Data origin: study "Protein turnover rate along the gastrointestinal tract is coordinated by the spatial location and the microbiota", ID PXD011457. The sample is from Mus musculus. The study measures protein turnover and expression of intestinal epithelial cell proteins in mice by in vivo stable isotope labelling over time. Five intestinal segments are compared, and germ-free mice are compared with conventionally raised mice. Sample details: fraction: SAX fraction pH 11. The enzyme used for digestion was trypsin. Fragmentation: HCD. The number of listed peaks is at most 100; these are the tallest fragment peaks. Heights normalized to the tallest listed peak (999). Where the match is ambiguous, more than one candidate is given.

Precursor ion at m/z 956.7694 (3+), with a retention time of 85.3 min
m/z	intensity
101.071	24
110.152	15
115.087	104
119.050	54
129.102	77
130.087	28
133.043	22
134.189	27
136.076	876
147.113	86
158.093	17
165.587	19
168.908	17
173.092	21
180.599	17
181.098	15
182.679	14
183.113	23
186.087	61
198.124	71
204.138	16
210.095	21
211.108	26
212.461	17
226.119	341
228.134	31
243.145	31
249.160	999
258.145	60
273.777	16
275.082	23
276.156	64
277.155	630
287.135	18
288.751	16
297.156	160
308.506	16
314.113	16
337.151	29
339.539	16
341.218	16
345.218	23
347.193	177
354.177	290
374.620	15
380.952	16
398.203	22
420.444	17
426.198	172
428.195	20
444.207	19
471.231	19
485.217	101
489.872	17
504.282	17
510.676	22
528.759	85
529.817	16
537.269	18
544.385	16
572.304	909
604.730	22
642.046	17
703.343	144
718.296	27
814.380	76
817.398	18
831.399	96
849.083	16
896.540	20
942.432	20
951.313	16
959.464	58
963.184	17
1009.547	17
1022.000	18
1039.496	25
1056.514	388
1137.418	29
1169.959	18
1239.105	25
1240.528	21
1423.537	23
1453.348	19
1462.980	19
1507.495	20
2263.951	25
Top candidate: YLLNC[+57.0215]DNMRC[+57.0215]SVNATPQQMPQAEK
Certainty: 90%
Formula: C117H190N36O40S4 | Theoretical neutral mass: 2867.2823 Da | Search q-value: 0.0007 | Observed mass: 2867.286 Da
Peak labels: 101.071 imm Q; 129.102 y1-H2O; 130.087 y1-NH3; 133.043 imm C(cam); 136.076 imm Y; 147.113 y1; 158.093 internal NA-CO; 165.587 y3-NH3++; 173.092 internal AT; 186.087 internal NA; 198.124 internal PQ-CO; 226.119 internal PQ; 228.134 internal LN; 249.160 a2; 258.145 y2-H2O; 275.082 internal NC[+57.0215]; 276.156 y2; 277.155 b2; 287.135 internal NAT; 297.156 internal PQA; 341.218 internal LLN; 347.193 y3; 354.177 internal PQQ; 398.203 internal ATPQ; 426.198 internal PQAE; 428.195 internal MPQA; 471.231 y8-H2O++; 485.217 internal PQQM; 504.282 b4; 528.759 y9++; 572.304 y5; 703.343 y6; 814.380 y7-NH3; 831.399 y7; 942.432 y8-NH3; 959.464 y8; 1039.496 y9-NH3; 1056.514 y9